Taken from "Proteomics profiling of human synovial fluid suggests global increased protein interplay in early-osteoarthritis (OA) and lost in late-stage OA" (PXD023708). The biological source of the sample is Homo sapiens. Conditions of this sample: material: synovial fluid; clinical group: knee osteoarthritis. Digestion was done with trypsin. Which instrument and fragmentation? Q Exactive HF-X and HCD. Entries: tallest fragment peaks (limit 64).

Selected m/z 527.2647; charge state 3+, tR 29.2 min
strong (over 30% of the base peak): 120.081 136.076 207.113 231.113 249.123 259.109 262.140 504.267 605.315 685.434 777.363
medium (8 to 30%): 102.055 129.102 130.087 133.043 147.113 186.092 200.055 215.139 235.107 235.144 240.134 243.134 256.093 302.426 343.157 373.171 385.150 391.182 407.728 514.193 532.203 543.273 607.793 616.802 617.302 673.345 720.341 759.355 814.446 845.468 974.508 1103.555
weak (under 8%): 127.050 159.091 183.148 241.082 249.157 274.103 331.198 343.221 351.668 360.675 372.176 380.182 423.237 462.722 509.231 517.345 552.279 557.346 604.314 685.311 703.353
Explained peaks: y1 at 147.113; y4 at 517.345; y6 at 685.434; y6(2+) at 343.221; y7 at 845.468; y7(2+) at 423.237; y8 at 974.508; y9 at 1103.555; y9(2+) at 552.279; y10(2+) at 616.802; y11(2+) at 673.345; b2 at 235.107; y1-18 at 129.102; y1-17 at 130.087; y9-18(2+) at 543.273; y10-18(2+) at 607.793; a2 at 207.113; int LEE at 372.176; Imm-E at 102.055; Imm-C(cam) at 133.043; Imm-Y at 136.076; y10(2+) 13C at 617.302
Top candidate: AYLEEEC[Carbamidomethyl]PATLRK
ID confidence: 99%
Next best: none close
Modified residues: carbamidomethylation on C7
Elemental formula: C68H110N18O23S
Theoretical neutral mass: 1578.7712 Da
Mass error: +0.7 ppm
Explained intensity: 35%
Backbone bonds with an ion: 8 of 12
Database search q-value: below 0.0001
Organism: Homo sapiens